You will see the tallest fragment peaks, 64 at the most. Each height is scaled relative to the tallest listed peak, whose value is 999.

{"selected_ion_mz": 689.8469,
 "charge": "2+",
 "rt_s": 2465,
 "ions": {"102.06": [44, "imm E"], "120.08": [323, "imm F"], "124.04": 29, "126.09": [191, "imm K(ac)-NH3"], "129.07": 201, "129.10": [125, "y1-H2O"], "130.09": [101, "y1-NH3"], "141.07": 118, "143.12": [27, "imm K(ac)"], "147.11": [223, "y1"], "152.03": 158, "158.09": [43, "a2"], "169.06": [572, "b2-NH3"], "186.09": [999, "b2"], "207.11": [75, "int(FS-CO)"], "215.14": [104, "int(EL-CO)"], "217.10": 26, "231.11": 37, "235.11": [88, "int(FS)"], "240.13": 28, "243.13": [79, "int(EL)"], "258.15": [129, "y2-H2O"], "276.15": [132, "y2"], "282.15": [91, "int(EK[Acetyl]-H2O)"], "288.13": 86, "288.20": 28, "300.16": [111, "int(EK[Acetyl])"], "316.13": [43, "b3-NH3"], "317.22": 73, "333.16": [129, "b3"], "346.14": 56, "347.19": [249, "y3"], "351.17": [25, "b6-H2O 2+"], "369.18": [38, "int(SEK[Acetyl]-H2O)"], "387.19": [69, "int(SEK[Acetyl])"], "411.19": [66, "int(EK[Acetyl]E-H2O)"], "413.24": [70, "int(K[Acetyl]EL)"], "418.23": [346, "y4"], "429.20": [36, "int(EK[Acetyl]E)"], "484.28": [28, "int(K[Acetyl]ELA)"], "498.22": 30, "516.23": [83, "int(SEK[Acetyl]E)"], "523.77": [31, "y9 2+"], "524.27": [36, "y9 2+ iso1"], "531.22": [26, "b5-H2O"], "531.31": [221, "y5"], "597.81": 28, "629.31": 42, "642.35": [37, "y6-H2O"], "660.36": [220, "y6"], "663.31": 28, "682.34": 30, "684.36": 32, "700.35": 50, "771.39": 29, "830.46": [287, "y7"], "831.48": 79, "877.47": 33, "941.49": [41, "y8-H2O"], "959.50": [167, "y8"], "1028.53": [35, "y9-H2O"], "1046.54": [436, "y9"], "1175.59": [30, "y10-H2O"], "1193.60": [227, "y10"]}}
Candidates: {"GQFSEK[Acetyl]ELAAEK": "near certain"}
Molecular formula: C60H95N15O22 | Error: +1.2 ppm | Share of listed intensity explained: 84% | Organism: Homo sapiens | Measured neutral mass: 1377.679 Da | Peptide ends: one end was not made by the enzyme

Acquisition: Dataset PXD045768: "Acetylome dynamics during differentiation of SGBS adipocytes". The biological source of the sample is Homo sapiens. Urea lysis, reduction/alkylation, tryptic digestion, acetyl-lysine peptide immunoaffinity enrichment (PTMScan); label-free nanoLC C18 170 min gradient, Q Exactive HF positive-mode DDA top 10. Conditions of this sample: strain: SGBS; material: differentiating adipocytes (cells); treatment: adipogenic differentiation; extract: acetyl-lysine immunoaffinity enriched peptides. enzyme=trypsin. Tandem mass spectra were obtained on Q Exactive HF.